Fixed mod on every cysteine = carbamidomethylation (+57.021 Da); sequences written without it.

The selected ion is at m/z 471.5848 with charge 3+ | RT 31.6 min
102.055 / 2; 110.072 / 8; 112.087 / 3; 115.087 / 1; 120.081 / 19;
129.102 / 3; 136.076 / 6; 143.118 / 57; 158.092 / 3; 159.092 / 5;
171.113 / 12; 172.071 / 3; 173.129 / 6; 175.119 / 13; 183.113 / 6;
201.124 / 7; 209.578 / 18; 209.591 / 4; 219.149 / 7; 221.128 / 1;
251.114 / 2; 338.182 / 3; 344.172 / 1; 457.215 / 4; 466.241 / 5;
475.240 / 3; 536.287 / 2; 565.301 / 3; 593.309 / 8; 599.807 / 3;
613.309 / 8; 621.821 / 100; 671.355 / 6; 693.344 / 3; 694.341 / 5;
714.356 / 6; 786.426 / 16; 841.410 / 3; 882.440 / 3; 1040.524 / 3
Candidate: AVGNERPTINWR [99%]
Modified residues: none | Formula: C61H97N21O18 | Calculated mass: 1411.7320 Da | Mass error: +0.4 ppm | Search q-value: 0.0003 | Residues whose order the peaks leave open: E5-R6, P7-I9, N10-W11
Fragment assignments:
y1 +R	175.12
y3 +NW	475.24
y6 +PTI	786.43
y8^2 +ER	536.29
y9^2 +N	593.31
y10^2 +G	621.82
y11^2 +V	671.36
b2 +AV	171.11
y1-NH3	158.09
y2-NH3	344.17
y10-NH3^2	613.31
a2	143.12
GN internal	172.07
GNER internal	457.22
imm. E	102.06
imm. R-NH3	112.09
imm. W	159.09

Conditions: The sample is from Macrostomum lignano. Sample details: strain: DV1; material: tail tissue; extract: deglycosylated. Digest: trypsin. The mass spectrometer used was Q Exactive, with HCD as the fragmentation method.